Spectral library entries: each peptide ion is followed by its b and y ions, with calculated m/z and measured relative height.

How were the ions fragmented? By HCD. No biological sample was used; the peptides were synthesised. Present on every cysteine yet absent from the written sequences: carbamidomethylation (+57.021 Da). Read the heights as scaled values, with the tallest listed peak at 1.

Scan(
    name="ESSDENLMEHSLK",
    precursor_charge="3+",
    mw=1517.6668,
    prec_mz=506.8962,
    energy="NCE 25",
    ions=[(971.498,0.05,"y8"),(857.455,0.06,"y7"),(744.371,0.26,"y6"),(695.319,0.19,"y12++"),(662.226,0.02,"b6"),(651.803,1.00,"y11++"),(613.330,0.20,"y5"),(608.287,0.73,"y10++"),(550.774,0.59,"y9++"),(486.253,0.52,"y8++"),(484.288,0.11,"y4"),(372.689,0.24,"y6++"),(347.229,0.05,"y3"),(307.169,0.04,"y5++"),(260.197,0.02,"y2"),(217.082,0.06,"b2"),(147.113,0.08,"y1")]
)

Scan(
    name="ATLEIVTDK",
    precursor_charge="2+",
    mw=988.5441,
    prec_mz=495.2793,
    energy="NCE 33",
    ions=[(918.514,0.09,"y8"),(817.467,0.72,"y7"),(704.383,1.00,"y6"),(575.340,0.73,"y5"),(462.256,0.50,"y4"),(415.219,0.07,"b4"),(409.237,0.04,"y7++"),(363.187,0.70,"y3"),(286.176,0.02,"b3"),(262.140,0.22,"y2"),(173.092,0.39,"b2"),(147.113,0.17,"y1")]
)

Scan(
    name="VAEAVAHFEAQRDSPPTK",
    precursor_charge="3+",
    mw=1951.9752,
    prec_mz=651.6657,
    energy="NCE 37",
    ions=[(1412.692,0.15,"y12"),(1275.633,0.48,"y11"),(1128.564,0.35,"y10"),(999.522,0.21,"y9"),(928.485,0.20,"y8"),(927.461,0.32,"y17++"),(891.942,0.21,"y16++"),(853.418,0.05,"b16++"),(827.421,0.34,"y15++"),(800.426,0.07,"y7"),(791.902,0.26,"y14++"),(756.365,0.19,"b14++"),(742.368,0.71,"y13++"),(712.849,0.06,"b13++"),(706.849,0.70,"y12++"),(678.357,0.05,"b7"),(655.336,0.09,"b12++"),(644.325,0.03,"y6"),(638.320,0.33,"y11++"),(564.786,0.08,"y10++"),(529.298,0.41,"y5"),(500.265,0.09,"y9++"),(470.261,0.03,"b5"),(442.266,0.61,"y4"),(371.193,0.42,"b4"),(345.213,0.20,"y3"),(300.155,0.54,"b3"),(248.160,0.07,"y2"),(171.113,1.00,"b2"),(147.113,0.34,"y1")]
)

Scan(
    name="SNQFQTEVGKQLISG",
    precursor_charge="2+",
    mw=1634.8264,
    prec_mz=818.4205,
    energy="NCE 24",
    ions=[(1473.770,0.06,"b13"),(1360.686,0.38,"b12"),(1306.700,0.21,"y12"),(1247.601,0.19,"b11"),(1159.632,0.19,"y11"),(1119.543,0.07,"b10"),(1031.573,0.40,"y10"),(934.427,0.20,"b8"),(930.525,0.16,"y9"),(835.358,0.10,"b7"),(801.483,0.15,"y8"),(780.904,0.23,"b14++"),(737.388,0.43,"b13++"),(706.315,0.07,"b6"),(702.414,0.42,"y7"),(680.846,1.00,"b12++"),(645.393,0.08,"y6"),(624.304,0.80,"b11++"),(605.268,0.23,"b5"),(560.275,0.07,"b10++"),(477.209,0.26,"b4"),(389.239,0.08,"y4"),(330.141,0.38,"b3"),(276.155,0.22,"y3"),(202.082,0.09,"b2"),(163.071,0.14,"y2")]
)

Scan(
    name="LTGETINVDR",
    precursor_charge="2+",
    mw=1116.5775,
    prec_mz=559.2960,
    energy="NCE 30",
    ions=[(1004.501,0.30,"y9"),(903.453,1.00,"y8"),(846.432,0.10,"y7"),(717.389,0.39,"y6"),(616.341,0.20,"y5"),(503.257,0.30,"y4"),(502.754,0.05,"y9++"),(502.251,0.02,"b5"),(401.203,0.04,"b4"),(389.214,0.04,"y3"),(359.198,0.02,"y6++"),(290.146,0.05,"y2"),(272.160,0.02,"b3"),(215.139,0.32,"b2"),(175.119,0.10,"y1")]
)

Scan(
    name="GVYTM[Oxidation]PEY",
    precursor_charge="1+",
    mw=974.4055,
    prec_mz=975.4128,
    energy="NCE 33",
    ions=[(568.244,0.08,"b5"),(555.212,0.15,"y4"),(421.208,0.27,"b4"),(408.177,1.00,"y3"),(320.160,0.15,"b3"),(311.124,0.07,"y2"),(157.097,0.07,"b2")]
)

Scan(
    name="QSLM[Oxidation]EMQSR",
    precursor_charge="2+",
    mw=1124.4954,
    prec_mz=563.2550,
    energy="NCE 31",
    ions=[(997.444,0.14,"y8"),(910.412,0.27,"y7"),(797.328,0.49,"y6"),(650.293,1.00,"y5"),(521.250,0.46,"y4"),(455.710,0.05,"y7++"),(399.168,0.11,"y6++"),(390.210,0.36,"y3"),(329.182,0.05,"b3"),(262.151,0.24,"y2"),(261.129,0.03,"y4++"),(216.098,0.15,"b2"),(175.119,0.21,"y1")]
)

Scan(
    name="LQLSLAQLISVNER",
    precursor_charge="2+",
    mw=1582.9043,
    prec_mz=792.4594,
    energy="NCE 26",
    ions=[(1342.769,0.70,"y12"),(1229.685,0.61,"y11"),(1142.653,0.29,"y10"),(1029.569,0.87,"y9"),(958.532,0.55,"y8"),(867.530,0.12,"b8"),(830.473,0.34,"y7"),(754.446,0.13,"b7"),(717.389,0.69,"y6"),(671.888,0.08,"y12++"),(626.387,0.11,"b6"),(604.305,0.67,"y5"),(555.350,0.06,"b5"),(517.273,0.39,"y4"),(442.266,0.16,"b4"),(418.204,0.47,"y3"),(355.234,0.23,"b3"),(242.150,1.00,"b2"),(175.119,0.10,"y1")]
)

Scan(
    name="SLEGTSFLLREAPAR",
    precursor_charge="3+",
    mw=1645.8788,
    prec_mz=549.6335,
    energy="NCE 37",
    ions=[(780.431,0.01,"y14++"),(723.889,1.00,"y13++"),(659.367,0.64,"y12++"),(630.857,0.07,"y11++"),(580.333,0.10,"y10++"),(543.289,0.06,"y5"),(536.817,0.08,"y9++"),(463.283,0.06,"y8++"),(414.246,0.12,"y4"),(406.741,0.03,"y7++"),(350.198,0.02,"y6++"),(343.209,0.06,"y3"),(201.123,0.17,"b2"),(175.119,0.15,"y1")]
)

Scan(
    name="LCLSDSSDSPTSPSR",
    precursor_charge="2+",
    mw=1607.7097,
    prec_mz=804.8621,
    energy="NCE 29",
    ions=[(1335.602,0.67,"y13"),(1250.521,0.01,"b12"),(1222.518,0.89,"y12"),(1135.486,0.40,"y11"),(1020.459,0.48,"y10"),(965.388,0.05,"b9"),(933.427,0.31,"y9"),(878.356,0.05,"b8"),(846.395,0.21,"y8"),(763.329,0.01,"b7"),(748.320,0.10,"y14++"),(731.368,0.50,"y7"),(676.297,0.04,"b6"),(668.305,0.09,"y13++"),(644.336,0.45,"y6"),(589.265,0.07,"b5"),(547.283,0.05,"y5"),(474.238,0.06,"b4"),(446.236,0.17,"y4"),(387.206,0.17,"b3"),(359.204,0.44,"y3"),(274.122,1.00,"b2"),(262.151,0.02,"y2"),(175.119,0.04,"y1")]
)